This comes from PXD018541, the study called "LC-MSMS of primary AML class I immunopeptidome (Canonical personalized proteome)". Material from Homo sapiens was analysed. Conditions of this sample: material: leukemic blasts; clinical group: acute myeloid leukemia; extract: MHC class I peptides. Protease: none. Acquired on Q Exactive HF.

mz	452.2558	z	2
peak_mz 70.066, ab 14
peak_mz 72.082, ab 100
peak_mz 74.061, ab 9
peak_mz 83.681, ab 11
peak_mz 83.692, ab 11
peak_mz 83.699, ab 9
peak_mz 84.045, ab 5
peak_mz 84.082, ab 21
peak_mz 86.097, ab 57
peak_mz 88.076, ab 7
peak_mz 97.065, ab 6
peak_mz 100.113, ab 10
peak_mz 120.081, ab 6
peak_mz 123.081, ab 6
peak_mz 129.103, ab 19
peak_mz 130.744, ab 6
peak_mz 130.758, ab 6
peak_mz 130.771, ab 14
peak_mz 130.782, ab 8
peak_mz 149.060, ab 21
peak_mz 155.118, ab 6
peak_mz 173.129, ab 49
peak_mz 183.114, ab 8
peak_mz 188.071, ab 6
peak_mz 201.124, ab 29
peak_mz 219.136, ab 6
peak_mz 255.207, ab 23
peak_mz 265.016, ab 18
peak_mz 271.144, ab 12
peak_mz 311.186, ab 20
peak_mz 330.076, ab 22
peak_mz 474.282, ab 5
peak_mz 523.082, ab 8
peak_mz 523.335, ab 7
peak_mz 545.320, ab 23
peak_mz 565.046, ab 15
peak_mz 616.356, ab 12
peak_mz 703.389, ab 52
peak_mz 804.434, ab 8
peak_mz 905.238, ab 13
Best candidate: VTSAALRW
Estimated confidence: 0.99
Modified residues: none
Formula: C41H66N12O11
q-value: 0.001
From protein: Aflatoxin B1 aldehyde reductase member 2 (AKR7A2, O43488)
Residues: 291-298
Neutral mass: 902.497 Da
Order not fixed by the main ion series: L6-W8
Fragment matches:
imm(V): 72.082
imm(L/I): 86.097
y(6): 703.389
a(2): 173.129
b(2): 201.124
y(4): 545.320
y(5): 616.356
imm(T): 74.061
b(2)-H2O: 183.114
y(7): 804.434
y(3): 474.282